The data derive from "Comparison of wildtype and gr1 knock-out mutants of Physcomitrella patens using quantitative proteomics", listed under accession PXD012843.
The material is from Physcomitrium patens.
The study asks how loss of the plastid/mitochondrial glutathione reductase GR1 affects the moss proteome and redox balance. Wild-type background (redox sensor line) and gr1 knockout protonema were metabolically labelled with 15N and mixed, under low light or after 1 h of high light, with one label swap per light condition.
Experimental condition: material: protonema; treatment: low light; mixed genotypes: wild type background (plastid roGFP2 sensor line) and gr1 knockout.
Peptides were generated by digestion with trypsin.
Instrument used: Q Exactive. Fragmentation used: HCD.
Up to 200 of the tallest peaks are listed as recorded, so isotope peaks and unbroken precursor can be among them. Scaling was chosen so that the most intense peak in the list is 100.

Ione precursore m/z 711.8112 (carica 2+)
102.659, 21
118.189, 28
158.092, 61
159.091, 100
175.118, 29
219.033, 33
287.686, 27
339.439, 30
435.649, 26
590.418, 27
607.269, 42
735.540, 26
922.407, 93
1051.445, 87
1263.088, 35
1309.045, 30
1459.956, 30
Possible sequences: {"NAWESLDSESER": "probable"}
Precursor mass error: +1.4 ppm; Backbone bonds with an ion: 4 of 11; Precursor neutral mass: 1421.608 Da; Order taken from the database: N1-W3, S5-D7, S8-E11
Fragment annotation: 158.092 -> a2 | 159.091 -> imm W | 175.118 -> y1 | 607.269 -> y5 | 922.407 -> y8 | 1051.445 -> y9